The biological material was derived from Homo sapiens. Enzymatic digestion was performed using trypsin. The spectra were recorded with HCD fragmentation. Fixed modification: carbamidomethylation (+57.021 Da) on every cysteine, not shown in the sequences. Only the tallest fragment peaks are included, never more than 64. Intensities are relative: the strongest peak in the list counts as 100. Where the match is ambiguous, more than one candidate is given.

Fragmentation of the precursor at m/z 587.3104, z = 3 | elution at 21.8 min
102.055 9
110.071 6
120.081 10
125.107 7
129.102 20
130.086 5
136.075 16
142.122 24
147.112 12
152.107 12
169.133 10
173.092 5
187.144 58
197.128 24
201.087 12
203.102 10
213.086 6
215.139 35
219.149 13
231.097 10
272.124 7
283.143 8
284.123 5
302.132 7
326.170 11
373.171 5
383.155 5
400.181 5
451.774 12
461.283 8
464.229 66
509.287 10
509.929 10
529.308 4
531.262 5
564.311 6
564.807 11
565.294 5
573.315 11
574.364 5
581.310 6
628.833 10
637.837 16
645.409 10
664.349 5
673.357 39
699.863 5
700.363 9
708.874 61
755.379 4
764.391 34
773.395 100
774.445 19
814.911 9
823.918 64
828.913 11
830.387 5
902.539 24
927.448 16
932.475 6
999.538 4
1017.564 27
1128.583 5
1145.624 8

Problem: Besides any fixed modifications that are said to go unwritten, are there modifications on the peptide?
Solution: The answer is yes: deamidation on N8.

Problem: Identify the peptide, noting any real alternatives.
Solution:
1) LTEAAEQN[+0.9840]KEAIRSAK, probability 0.99

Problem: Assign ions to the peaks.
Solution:
ion	m/z
imm(E)	102.055
y1-H2O	129.102
y1-NH3	130.086
y1	147.112
internal EA-CO	173.092
a2	187.144
b2-H2O	197.128
internal EA	201.087
internal TE-CO	203.102
internal TE-H2O	213.086
b2	215.139
internal TE	231.097
internal EAA	272.124
internal TEA-H2O	284.123
internal TEA	302.132
b3-H2O	326.170
internal N[+0.9840]KE	373.171
internal AAEQ	400.181
y8 2+	451.774
y4	461.283
y9 2+	509.287
y10-H2O 2+	564.311
y10-NH3 2+	564.807
y10 2+	573.315
y5	574.364
parent-H2O 3+	581.310
y11-H2O 2+	628.833
y11 2+	637.837
y6	645.409
y12-H2O 2+	664.349
y12 2+	673.357
y13-H2O 2+	699.863
y13-NH3 2+	700.363
y13 2+	708.874
y14-H2O 2+	764.391
y14 2+	773.395
y7	774.445
y15-H2O 2+	814.911
y15 2+	823.918
y8	902.539
y9	1017.564
y10	1145.624